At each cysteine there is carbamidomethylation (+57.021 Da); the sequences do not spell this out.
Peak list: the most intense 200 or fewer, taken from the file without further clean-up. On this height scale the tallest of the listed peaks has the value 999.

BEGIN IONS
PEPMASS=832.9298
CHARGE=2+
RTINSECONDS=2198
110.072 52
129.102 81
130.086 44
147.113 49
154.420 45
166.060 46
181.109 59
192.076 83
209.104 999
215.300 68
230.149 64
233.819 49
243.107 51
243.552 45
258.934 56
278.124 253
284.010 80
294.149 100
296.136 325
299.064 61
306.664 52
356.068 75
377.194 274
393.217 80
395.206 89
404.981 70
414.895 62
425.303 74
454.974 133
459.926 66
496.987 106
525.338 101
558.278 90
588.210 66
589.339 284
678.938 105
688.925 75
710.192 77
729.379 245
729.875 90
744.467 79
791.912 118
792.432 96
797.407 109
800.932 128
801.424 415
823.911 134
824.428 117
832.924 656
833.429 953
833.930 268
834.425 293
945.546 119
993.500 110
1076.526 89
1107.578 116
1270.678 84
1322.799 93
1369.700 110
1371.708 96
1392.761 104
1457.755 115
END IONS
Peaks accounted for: immonium H (110.072); y1-H2O (129.102); y1-NH3 (130.086); y1 (147.113); a2 (181.109); b2 (209.104); y2-CH4SO (230.149); b3-H2O (278.124); y2 (294.149); b3 (296.136); b4-H2O (377.194); y3 (393.217); b4 (395.206); y5-CH4SO (525.338); y5 (589.339); y13^2+ (797.407); precursor-CH4SO^2+ (800.932); precursor^2+ (832.924); precursor^2+ iso1 (833.429); precursor^2+ iso2 (833.930); precursor^2+ iso3 (834.425); b9 (1076.526); y9 (1107.578); b12 (1371.708); y12-CH4SO (1392.761)
Rank 1: AHSVYNFEKPVVM[Oxidation]K [99%]
Mods: oxidation on M13
Calculated monoisotopic mass: 1663.8392 Da
Share of listed intensity explained: 61%
Source protein: Origin recognition complex subunit 4 (ORC4, O43929)
Position in protein: 361-374
Organism: Homo sapiens
Order not fixed by the main ion series: N6-K9, P10-V11

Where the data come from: Source organism: Homo sapiens. The peptides result from digestion with trypsin. Ions fragmented via HCD.